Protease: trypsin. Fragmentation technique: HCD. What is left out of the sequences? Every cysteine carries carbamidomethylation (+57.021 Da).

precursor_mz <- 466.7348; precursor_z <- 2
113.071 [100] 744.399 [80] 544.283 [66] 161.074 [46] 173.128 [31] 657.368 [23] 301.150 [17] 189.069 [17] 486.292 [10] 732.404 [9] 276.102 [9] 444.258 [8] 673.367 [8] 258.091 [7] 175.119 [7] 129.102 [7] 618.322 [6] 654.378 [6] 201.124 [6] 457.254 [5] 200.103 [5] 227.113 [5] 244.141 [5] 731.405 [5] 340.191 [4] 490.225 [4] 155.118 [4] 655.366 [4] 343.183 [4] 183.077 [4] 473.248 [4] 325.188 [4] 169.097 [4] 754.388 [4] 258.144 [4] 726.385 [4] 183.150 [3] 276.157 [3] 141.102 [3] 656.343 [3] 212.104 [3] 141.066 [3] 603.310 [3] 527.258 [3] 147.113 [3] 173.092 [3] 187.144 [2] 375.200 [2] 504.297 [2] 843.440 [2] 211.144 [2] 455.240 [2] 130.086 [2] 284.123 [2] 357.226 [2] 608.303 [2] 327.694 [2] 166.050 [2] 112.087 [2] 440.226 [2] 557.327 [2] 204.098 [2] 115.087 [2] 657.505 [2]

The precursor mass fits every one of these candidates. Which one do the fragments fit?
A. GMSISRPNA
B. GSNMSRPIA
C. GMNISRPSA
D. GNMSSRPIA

A, which is GMSISRPNA. Looking at matched b and y ions, we get 8 for A, 0 for B, 2 for C and 0 for D.

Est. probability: 0.99
Fragment assignments:
- 112.087: immonium R-NH3
- 161.074: a2
- 173.128: int. SI-CO
- 189.069: b2
- 201.124: int. SI
- 204.098: y2
- 212.104: int. PN
- 244.141: int. SR
- 258.091: b3-H2O
- 276.102: b3
- 284.123: y3-NH3
- 301.150: y3
- 357.226: int. ISR
- 440.226: y4-NH3
- 444.258: int. SISR
- 457.254: y4
- 527.258: y5-NH3
- 544.283: y5
- 657.368: y6
- 726.385: y7-H2O
- 744.399: y7